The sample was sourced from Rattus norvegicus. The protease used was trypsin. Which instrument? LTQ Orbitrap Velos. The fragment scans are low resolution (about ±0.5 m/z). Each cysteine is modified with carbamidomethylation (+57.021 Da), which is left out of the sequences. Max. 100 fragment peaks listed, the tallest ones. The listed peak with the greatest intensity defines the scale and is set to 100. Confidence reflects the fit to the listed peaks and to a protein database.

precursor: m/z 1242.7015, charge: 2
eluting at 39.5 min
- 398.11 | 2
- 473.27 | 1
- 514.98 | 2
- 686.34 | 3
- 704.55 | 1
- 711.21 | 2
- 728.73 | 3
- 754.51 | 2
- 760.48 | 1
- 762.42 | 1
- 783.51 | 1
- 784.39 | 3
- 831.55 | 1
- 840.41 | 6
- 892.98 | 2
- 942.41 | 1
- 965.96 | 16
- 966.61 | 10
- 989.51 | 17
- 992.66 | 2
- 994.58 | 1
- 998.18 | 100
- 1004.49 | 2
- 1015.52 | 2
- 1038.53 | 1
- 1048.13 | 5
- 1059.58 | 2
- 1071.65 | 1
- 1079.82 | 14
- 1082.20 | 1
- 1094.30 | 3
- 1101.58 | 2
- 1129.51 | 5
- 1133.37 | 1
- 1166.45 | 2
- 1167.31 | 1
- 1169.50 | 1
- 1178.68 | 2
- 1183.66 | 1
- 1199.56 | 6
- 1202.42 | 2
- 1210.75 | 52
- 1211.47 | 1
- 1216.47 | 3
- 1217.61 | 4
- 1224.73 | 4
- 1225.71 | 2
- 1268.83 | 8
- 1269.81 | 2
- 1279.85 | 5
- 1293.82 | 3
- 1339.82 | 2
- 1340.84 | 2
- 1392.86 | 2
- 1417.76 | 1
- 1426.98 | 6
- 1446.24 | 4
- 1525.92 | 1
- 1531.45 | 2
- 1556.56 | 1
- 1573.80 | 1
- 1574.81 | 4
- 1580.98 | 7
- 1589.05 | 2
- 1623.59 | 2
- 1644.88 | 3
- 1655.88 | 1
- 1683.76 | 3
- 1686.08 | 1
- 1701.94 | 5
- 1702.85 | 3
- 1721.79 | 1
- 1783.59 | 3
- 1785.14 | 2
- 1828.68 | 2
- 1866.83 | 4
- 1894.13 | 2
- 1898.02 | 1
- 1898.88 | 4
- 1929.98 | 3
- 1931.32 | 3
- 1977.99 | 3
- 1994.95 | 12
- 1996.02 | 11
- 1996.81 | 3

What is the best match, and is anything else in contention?
1. VQVYPPVGAM(ox)SAPTQLQLSLLKK: 99%

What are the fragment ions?
b8+ 840.41; y19-H2O++ or y19-NH3++ 989.51; y19++ 998.18; y20++ 1079.82; b12-NH3+ 1199.56; b12+ 1216.47; y11+ 1268.83; y11+ iso1 1269.81; y13+ 1426.98; y15+ 1644.88; y16+ 1701.94; y16+ iso1 1702.85; y19-NH3+ 1977.99; y19+ 1994.95; y19+ iso1 1996.02